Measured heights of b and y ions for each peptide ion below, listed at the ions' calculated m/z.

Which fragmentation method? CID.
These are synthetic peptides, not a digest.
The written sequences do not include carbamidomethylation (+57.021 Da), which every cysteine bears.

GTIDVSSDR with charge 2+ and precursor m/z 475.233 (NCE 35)
-----
159.0764 (rel. int. 5) b2
175.1190 (rel. int. 2) y1
232.6086 (rel. int. 1) y4^2
272.1605 (rel. int. 4) b3
282.1428 (rel. int. 1) y5^2
290.1459 (rel. int. 5) y2
339.6563 (rel. int. 1) y6^2
377.1779 (rel. int. 32) y3
387.1874 (rel. int. 25) b4
396.1983 (rel. int. 55) y7^2
464.2100 (rel. int. 100) y4
486.2558 (rel. int. 55) b5
563.2784 (rel. int. 40) y5
573.2878 (rel. int. 13) b6
660.3199 (rel. int. 3) b7
678.3053 (rel. int. 70) y6
775.3469 (rel. int. 2) b8
791.3893 (rel. int. 20) y7
-----

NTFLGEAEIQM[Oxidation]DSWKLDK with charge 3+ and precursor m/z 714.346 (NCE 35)
-----
216.0979 (rel. int. 3) b2
252.1630 (rel. int. 1) y4^2
262.1397 (rel. int. 1) y2
345.2027 (rel. int. 5) y5^2
363.1663 (rel. int. 9) b3
375.2238 (rel. int. 1) y3
388.7187 (rel. int. 1) y6^2
446.2322 (rel. int. 1) y7^2
476.2504 (rel. int. 6) b4
503.3188 (rel. int. 1) y4
519.7499 (rel. int. 1) y8^2
533.2719 (rel. int. 1) b5
583.7792 (rel. int. 2) y9^2
640.3212 (rel. int. 2) y10^2
662.3144 (rel. int. 1) b6
689.3981 (rel. int. 1) y5
704.8425 (rel. int. 10) y11^2
733.3515 (rel. int. 1) b7
740.3610 (rel. int. 10) y12^2
776.4301 (rel. int. 2) y6
804.8823 (rel. int. 7) y13^2
833.3931 (rel. int. 90) y14^2
862.3941 (rel. int. 1) b8
883.9064 (rel. int. 1) b15^2
889.9351 (rel. int. 78) y15^2
940.4484 (rel. int. 1) b16^2
963.4693 (rel. int. 100) y16^2
997.9619 (rel. int. 1) b17^2
1013.9932 (rel. int. 1) y17^2
1038.4924 (rel. int. 1) y8
1103.5367 (rel. int. 1) b10
1166.5510 (rel. int. 1) y9
1250.5721 (rel. int. 1) b11
1279.6351 (rel. int. 1) y10
1365.5991 (rel. int. 1) b12
1408.6777 (rel. int. 1) y11
-----

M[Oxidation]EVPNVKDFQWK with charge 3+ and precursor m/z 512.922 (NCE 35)
-----
147.1128 (rel. int. 1) y1
167.0997 (rel. int. 3) y2^2
231.1290 (rel. int. 1) y3^2
277.0853 (rel. int. 15) b2
304.6632 (rel. int. 1) y4^2
333.1921 (rel. int. 2) y2
362.1767 (rel. int. 1) y5^2
376.1537 (rel. int. 15) b3
407.7100 (rel. int. 1) b7^2
426.2242 (rel. int. 5) y6^2
461.2507 (rel. int. 10) y3
465.2235 (rel. int. 2) b8^2
473.2065 (rel. int. 2) b4
475.7584 (rel. int. 9) y7^2
532.7798 (rel. int. 2) y8^2
538.7577 (rel. int. 1) b9^2
581.3062 (rel. int. 100) y9^2
587.2494 (rel. int. 3) b5
602.7870 (rel. int. 1) b10^2
608.3191 (rel. int. 6) y4
630.8404 (rel. int. 89) y10^2
686.3178 (rel. int. 14) b6
695.3617 (rel. int. 24) y11^2
695.8267 (rel. int. 24) b11^2
723.3461 (rel. int. 12) y5
814.4128 (rel. int. 1) b7
851.4410 (rel. int. 5) y6
929.4397 (rel. int. 1) b8
950.5094 (rel. int. 1) y7
1064.5524 (rel. int. 1) y8
1076.5081 (rel. int. 1) b9
1161.6051 (rel. int. 1) y9
1204.5667 (rel. int. 1) b10
-----

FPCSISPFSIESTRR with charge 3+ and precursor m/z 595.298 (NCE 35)
-----
175.1190 (rel. int. 1) y1
245.1284 (rel. int. 2) b2
260.1535 (rel. int. 1) y4^2
324.6748 (rel. int. 1) y5^2
331.2201 (rel. int. 1) y2
381.2169 (rel. int. 1) y6^2
405.1591 (rel. int. 4) b3
424.7329 (rel. int. 1) y7^2
432.2677 (rel. int. 1) y3
492.1911 (rel. int. 1) b4
498.2671 (rel. int. 1) y8^2
546.7935 (rel. int. 100) y9^2
590.3094 (rel. int. 6) y10^2
605.2752 (rel. int. 1) b5
646.8515 (rel. int. 10) y11^2
648.3423 (rel. int. 1) y5
690.3675 (rel. int. 32) y12^2
692.3073 (rel. int. 1) b6
761.4265 (rel. int. 4) y6
770.3828 (rel. int. 62) y13^2
789.3600 (rel. int. 1) b7
805.3876 (rel. int. 2) b14^2
818.9092 (rel. int. 7) y14^2
848.4584 (rel. int. 1) y7
936.4284 (rel. int. 1) b8
995.5269 (rel. int. 1) y8
1023.4604 (rel. int. 1) b9
1092.5796 (rel. int. 1) y9
1136.5444 (rel. int. 1) b10
1265.5870 (rel. int. 1) b11
-----

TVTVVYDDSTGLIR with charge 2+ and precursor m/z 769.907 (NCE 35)
-----
288.2030 (rel. int. 7) y2
302.1711 (rel. int. 3) b3
381.2112 (rel. int. 1) y7^2
401.2395 (rel. int. 14) b4
401.2871 (rel. int. 14) y3
438.7247 (rel. int. 1) y8^2
458.3085 (rel. int. 15) y4
500.3079 (rel. int. 12) b5
520.2563 (rel. int. 1) y9^2
559.3562 (rel. int. 8) y5
569.7906 (rel. int. 3) y10^2
619.3248 (rel. int. 3) y11^2
646.3882 (rel. int. 10) y6
663.3712 (rel. int. 6) b6
669.8486 (rel. int. 25) y12^2
761.4152 (rel. int. 15) y7
778.3981 (rel. int. 2) b7
876.4421 (rel. int. 37) y8
893.4251 (rel. int. 6) b8
980.4571 (rel. int. 4) b9
1039.5055 (rel. int. 100) y9
1081.5048 (rel. int. 4) b10
1138.5262 (rel. int. 51) b11
1138.5739 (rel. int. 51) y10
1237.6423 (rel. int. 9) y11
1251.6104 (rel. int. 8) b12
1338.6899 (rel. int. 12) y12
1364.6943 (rel. int. 9) b13
1437.7584 (rel. int. 1) y13
-----

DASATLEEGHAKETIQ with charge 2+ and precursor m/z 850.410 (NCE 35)
-----
260.1605 (rel. int. 6) y2
274.1034 (rel. int. 3) b3
345.1405 (rel. int. 3) b4
361.2082 (rel. int. 3) y3
442.2352 (rel. int. 1) y8^2
446.1881 (rel. int. 10) b5
490.2508 (rel. int. 7) y4
506.2225 (rel. int. 3) b10^2
559.2722 (rel. int. 10) b6
571.2778 (rel. int. 2) y10^2
605.7886 (rel. int. 7) b12^2
618.3457 (rel. int. 30) y5
627.8199 (rel. int. 8) y11^2
670.3099 (rel. int. 29) b13^2
678.3437 (rel. int. 12) y12^2
688.3148 (rel. int. 12) b7
689.3828 (rel. int. 33) y6
713.8622 (rel. int. 11) y13^2
720.8337 (rel. int. 44) b14^2
757.3783 (rel. int. 20) y14^2
777.3757 (rel. int. 100) b15^2
792.8969 (rel. int. 35) y15^2
817.3574 (rel. int. 22) b8
826.4418 (rel. int. 22) y7
874.3788 (rel. int. 6) b9
883.4632 (rel. int. 43) y8
1011.4378 (rel. int. 33) b10
1012.5058 (rel. int. 43) y9
1082.4749 (rel. int. 44) b11
1141.5483 (rel. int. 37) y10
1210.5698 (rel. int. 38) b12
1254.6324 (rel. int. 19) y11
1339.6124 (rel. int. 13) b13
1355.6802 (rel. int. 11) y12
1426.7173 (rel. int. 1) y13
1440.6602 (rel. int. 26) b14
1513.7493 (rel. int. 1) y14
1553.7441 (rel. int. 21) b15
-----